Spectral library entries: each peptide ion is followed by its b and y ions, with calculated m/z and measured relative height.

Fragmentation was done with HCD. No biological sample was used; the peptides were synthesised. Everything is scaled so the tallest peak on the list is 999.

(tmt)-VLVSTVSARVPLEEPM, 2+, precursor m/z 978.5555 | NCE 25
150.058 10 y1
247.111 230 y2
329.239 200 b1
376.154 30 y3
442.323 160 b2
541.391 280 b3
571.858 30 b9²⁺
621.393 80 b10²⁺
628.423 50 b4
715.333 170 y6
726.461 50 b12²⁺
729.471 70 b5
790.982 340 b13²⁺
814.401 50 y7
828.539 80 b6
855.504 999 b14²⁺
904.030 80 b15²⁺
915.571 40 b7
1041.540 40 y9
1128.572 90 y10
1142.709 40 b9
1227.640 40 y11
1241.778 100 b10
1415.720 90 y13
1514.788 40 y14
1627.872 40 y15
1710.000 20 b14

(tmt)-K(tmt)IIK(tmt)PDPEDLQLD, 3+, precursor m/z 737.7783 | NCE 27
134.045 48 y1
247.129 254 y2
294.218 16 b1²⁺
350.760 16 b2²⁺
375.187 48 y3
407.302 48 b3²⁺
585.931 238 b4²⁺
691.971 999 b6²⁺
805.018 32 b8²⁺
829.394 111 y7
862.532 127 b9²⁺
919.074 143 b10²⁺
983.103 286 b11²⁺
1041.474 16 y9

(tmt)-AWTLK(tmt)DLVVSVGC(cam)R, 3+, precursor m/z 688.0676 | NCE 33
175.119 170 y1
301.207 210 b1
392.171 50 y3
487.287 80 b2
491.239 40 y4
529.842 140 b5²⁺
578.271 120 y5
587.355 999 b6²⁺
643.897 340 b7²⁺
677.340 190 y6
681.392 100 y10²⁺
693.431 509 b8²⁺
701.418 40 b4
737.934 60 y11²⁺
742.966 280 b9²⁺
776.408 130 y7
786.482 190 b10²⁺
788.458 160 y12²⁺
836.016 40 b11²⁺
864.527 90 b12²⁺
881.498 230 y13²⁺
889.492 310 y8
944.542 90 b13²⁺
1004.519 50 y9

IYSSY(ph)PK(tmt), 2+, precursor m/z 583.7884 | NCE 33
277.155 180 b2
364.187 80 b3
376.276 120 y1
402.199 110 y4²⁺
445.715 190 y5²⁺
473.328 999 y2
527.246 70 y6²⁺
716.358 100 y3
803.390 130 y4
890.422 330 y5
1053.486 10 y6

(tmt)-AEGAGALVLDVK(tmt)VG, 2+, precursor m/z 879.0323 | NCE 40
301.207 709 b1
430.250 480 b2
487.271 310 b3
532.366 430 y3
558.308 350 b4
615.330 509 b5
631.434 759 y4
686.367 899 b6
746.461 220 y5
791.982 340 b12²⁺
799.451 999 b7
859.545 270 y6
898.520 559 b8
958.613 130 y7
1011.604 170 b9
1126.631 619 b10
1199.756 110 y10
1225.699 90 b11

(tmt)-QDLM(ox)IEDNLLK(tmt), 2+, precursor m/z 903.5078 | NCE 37
358.229 309 b1
376.276 690 y1
473.256 999 b2
489.360 299 y2
586.340 371 b3
602.444 113 y3
716.487 422 y4
733.375 113 b4
831.514 144 y5
846.459 31 b5
960.556 144 y6
975.502 21 b6
1073.640 103 y7
1090.529 31 b7
1204.572 31 b8
1317.656 21 b9
1430.740 10 b10

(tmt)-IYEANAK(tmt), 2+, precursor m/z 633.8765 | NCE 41
343.254 999 b1
376.276 679 y1
447.313 569 y2
506.318 400 b2
561.356 190 y3
632.393 460 y4
635.360 809 b3
706.397 160 b4
761.435 340 y5
820.440 390 b5
891.477 150 b6
924.499 819 y6

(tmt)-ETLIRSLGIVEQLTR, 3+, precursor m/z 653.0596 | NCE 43
175.119 999 y1
276.167 160 y2
359.213 330 b1
389.251 110 y3
421.768 180 b5²⁺
460.260 659 b2
465.285 60 b6²⁺
517.309 430 y4
521.827 30 b7²⁺
550.337 430 b8²⁺
573.345 969 b3
606.879 549 b9²⁺
636.375 30 y11²⁺
646.352 270 y5
656.414 330 b10²⁺
686.429 350 b4
692.917 30 y12²⁺
720.935 490 b11²⁺
745.420 400 y6
749.459 40 y13²⁺
784.964 200 b12²⁺
799.983 120 y14²⁺
841.506 30 b13²⁺
842.530 30 b5
858.504 120 y7
892.030 50 b14²⁺
915.526 519 y8
1028.610 240 y9
1042.646 10 b7
1099.667 80 b8
1115.642 350 y10
1212.751 110 b9
1311.820 20 b10
1384.827 30 y12
1440.862 50 b11
1497.911 20 y13
1598.959 10 y14

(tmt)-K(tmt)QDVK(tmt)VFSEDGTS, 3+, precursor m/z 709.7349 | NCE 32
106.050 67 y1
207.098 155 y2
294.218 111 b1²⁺
358.247 67 b2²⁺
415.760 999 b3²⁺
465.295 89 b4²⁺
587.428 67 b1
595.221 22 y6
643.924 311 b5²⁺
693.458 289 b6²⁺
766.992 200 b7²⁺
810.508 133 b8²⁺
830.514 133 b3
875.029 155 b9²⁺
929.582 44 b4
932.543 178 b10²⁺
961.054 222 b11²⁺
1011.577 22 b12²⁺
1297.684 67 y10

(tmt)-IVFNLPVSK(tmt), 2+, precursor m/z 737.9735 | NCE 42
330.218 10 y4²⁺
343.254 999 b1
376.276 230 y1
442.323 470 b2
463.308 350 y2
562.376 60 y3
589.391 200 b3
659.429 559 y4
703.434 390 b4
772.513 90 y5
816.518 110 b5
886.556 40 y6
1033.624 40 y7
1132.693 20 y8

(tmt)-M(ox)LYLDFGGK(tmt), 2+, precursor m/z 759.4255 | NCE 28
376.276 130 y1
377.206 380 b1
433.297 100 y2
490.319 290 y3
637.387 999 y4
653.353 180 b3
752.414 480 y5
766.437 130 b4
865.498 200 y6
881.464 340 b5
1028.561 180 y7
1085.554 20 b7
1141.646 120 y8